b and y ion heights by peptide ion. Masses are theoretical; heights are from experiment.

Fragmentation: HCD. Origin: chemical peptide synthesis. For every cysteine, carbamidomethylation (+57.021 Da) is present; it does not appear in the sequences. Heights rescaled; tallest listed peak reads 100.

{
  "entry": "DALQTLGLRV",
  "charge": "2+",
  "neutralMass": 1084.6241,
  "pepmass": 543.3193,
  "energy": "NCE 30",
  "peaks": [[118.086, 10, "y1"], [187.071, 34, "b2"], [274.187, 17, "y2"], [300.155, 32, "b3"], [387.271, 7, "y3"], [393.745, 7, "y7(2+)"], [444.293, 68, "y4"], [450.287, 7, "y8(2+)"], [529.262, 7, "b5"], [557.377, 36, "y5"], [658.425, 100, "y6"], [786.483, 74, "y7"], [899.567, 9, "y8"]]
}

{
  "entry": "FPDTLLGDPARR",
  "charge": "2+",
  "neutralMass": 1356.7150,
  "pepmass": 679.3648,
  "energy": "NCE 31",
  "peaks": [[175.119, 28, "y1"], [461.203, 4, "b4"], [499.310, 100, "y4"], [499.791, 44, "y9(2+)"], [557.304, 16, "y10(2+)"], [574.287, 8, "b5"], [605.831, 20, "y11(2+)"], [671.358, 20, "y6"], [687.371, 8, "b6"], [784.442, 8, "y7"], [859.420, 44, "b8"], [1183.611, 8, "b11"]]
}

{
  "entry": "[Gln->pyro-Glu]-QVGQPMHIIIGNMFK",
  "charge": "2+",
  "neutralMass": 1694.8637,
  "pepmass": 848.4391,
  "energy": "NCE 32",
  "peaks": [[147.113, 66, "y1"], [211.108, 15, "b2"], [268.129, 11, "b3"], [294.181, 90, "y2"], [396.188, 100, "b4"], [425.222, 28, "y3"], [493.241, 37, "b5"], [536.802, 41, "y9(2+)"], [539.265, 11, "y4"], [550.800, 5, "b10(2+)"], [596.286, 70, "y5"], [602.323, 7, "y10(2+)"], [624.281, 9, "b6"], [650.849, 50, "y11(2+)"], [709.370, 62, "y6"], [743.389, 6, "y13(2+)"], [761.340, 77, "b7"], [822.454, 71, "y7"], [874.424, 67, "b8"], [935.538, 52, "y8"], [987.508, 65, "b9"], [1072.597, 49, "y9"], [1100.592, 34, "b10"], [1157.614, 18, "b11"], [1203.638, 9, "y10"], [1271.656, 50, "b12"], [1300.690, 51, "y11"], [1402.697, 23, "b13"]]
}

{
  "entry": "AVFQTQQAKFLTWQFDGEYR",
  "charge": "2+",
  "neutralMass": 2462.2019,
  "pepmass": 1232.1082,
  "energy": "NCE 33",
  "peaks": [[171.113, 10, "b2"], [175.119, 13, "y1"], [318.181, 12, "b3"], [338.182, 37, "y2"], [446.240, 11, "b4"], [467.225, 3, "y3"], [524.246, 100, "y4"], [547.287, 18, "b5"], [639.273, 15, "y5"], [675.346, 10, "b6"], [786.342, 23, "y6"], [795.391, 3, "y12(2+)"], [803.405, 12, "b7"], [874.442, 16, "b8"], [914.400, 30, "y7"], [958.968, 4, "y15(2+)"], [1002.537, 3, "b9"], [1009.492, 14, "y16(2+)"], [1073.521, 9, "y17(2+)"], [1100.480, 38, "y8"], [1147.055, 20, "y18(2+)"], [1149.605, 19, "b10"], [1196.590, 3, "y19(2+)"], [1201.527, 49, "y9"], [1262.689, 11, "b11"], [1314.611, 38, "y10"], [1363.737, 3, "b12"], [1461.680, 49, "y11"], [1589.775, 20, "y12"], [1660.812, 15, "y13"], [1788.870, 4, "y14"], [1916.929, 2, "y15"]]
}

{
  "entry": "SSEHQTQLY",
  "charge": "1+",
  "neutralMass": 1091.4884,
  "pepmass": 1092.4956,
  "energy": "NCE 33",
  "peaks": [[182.081, 2, "y1"], [295.165, 3, "y2"], [441.173, 70, "b4"], [569.231, 100, "b5"], [670.279, 49, "b6"], [789.389, 14, "y6"], [798.338, 62, "b7"], [911.422, 40, "b8"]]
}

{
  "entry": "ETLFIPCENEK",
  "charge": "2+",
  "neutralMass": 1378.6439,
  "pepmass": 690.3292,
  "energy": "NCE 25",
  "peaks": [[231.098, 5, "b2"], [344.182, 11, "b3"], [388.666, 4, "y6(2+)"], [390.198, 2, "y3"], [445.208, 2, "y7(2+)"], [491.250, 15, "b4"], [519.241, 1, "y4"], [575.284, 1, "y9(2+)"], [604.334, 6, "b5"], [679.272, 2, "y5"], [776.324, 100, "y6"], [889.408, 19, "y7"], [1036.477, 12, "y8"], [1149.561, 4, "y9"]]
}

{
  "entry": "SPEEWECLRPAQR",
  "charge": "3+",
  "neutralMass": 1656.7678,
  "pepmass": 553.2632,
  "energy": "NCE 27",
  "peaks": [[175.119, 4, "y1"], [185.092, 18, "b2"], [314.135, 10, "b3"], [314.188, 2, "y5(2+)"], [370.730, 2, "y6(2+)"], [443.177, 9, "b4"], [450.745, 12, "y7(2+)"], [471.267, 6, "y4"], [515.267, 24, "y8(2+)"], [594.261, 2, "b9(2+)"], [608.306, 60, "y9(2+)"], [629.257, 1, "b5"], [672.828, 67, "y10(2+)"], [737.349, 100, "y11(2+)"], [742.335, 2, "b12(2+)"], [785.875, 10, "y12(2+)"]]
}

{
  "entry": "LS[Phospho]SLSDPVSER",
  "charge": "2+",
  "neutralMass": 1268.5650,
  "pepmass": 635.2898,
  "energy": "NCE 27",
  "peaks": [[175.119, 5, "y1"], [281.090, 9, "b2"], [304.162, 3, "y2"], [368.122, 4, "b3"], [391.194, 10, "y3"], [481.206, 3, "b4"], [490.262, 1, "y4"], [587.315, 100, "y5"], [683.265, 2, "b6"], [702.342, 33, "y6"], [789.374, 74, "y7"], [902.458, 15, "y8"], [989.490, 21, "y9"], [1156.488, 5, "y10"]]
}

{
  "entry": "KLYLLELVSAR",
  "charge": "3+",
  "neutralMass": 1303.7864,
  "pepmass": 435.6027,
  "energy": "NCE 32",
  "peaks": [[175.119, 23, "y1"], [216.632, 4, "y4(2+)"], [242.186, 3, "b2"], [246.156, 9, "y2"], [333.188, 100, "y3"], [405.250, 8, "b3"], [432.257, 88, "y4"], [518.334, 36, "b4"], [545.341, 52, "y5"], [631.418, 24, "b5"], [674.383, 23, "y6"], [760.460, 28, "b6"], [787.467, 1, "y7"], [873.544, 9, "b7"]]
}

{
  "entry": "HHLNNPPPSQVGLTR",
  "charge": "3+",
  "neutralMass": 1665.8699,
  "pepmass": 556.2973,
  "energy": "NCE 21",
  "peaks": [[275.125, 3, "b2"], [308.651, 15, "b5(2+)"], [337.203, 1, "y6(2+)"], [357.178, 54, "b6(2+)"], [405.704, 21, "b7(2+)"], [429.246, 2, "y8(2+)"], [446.272, 18, "y4"], [454.230, 3, "b8(2+)"], [477.772, 18, "y9(2+)"], [497.746, 3, "b9(2+)"], [502.252, 4, "b4"], [526.298, 100, "y10(2+)"], [561.776, 9, "b10(2+)"], [583.320, 4, "y11(2+)"], [611.310, 12, "b11(2+)"], [616.295, 83, "b5"], [639.821, 2, "b12(2+)"], [673.399, 6, "y6"], [713.348, 5, "b6"], [760.431, 4, "y7"], [857.484, 51, "y8"], [954.537, 31, "y9"], [1051.589, 1, "y10"], [1122.544, 1, "b10"]]
}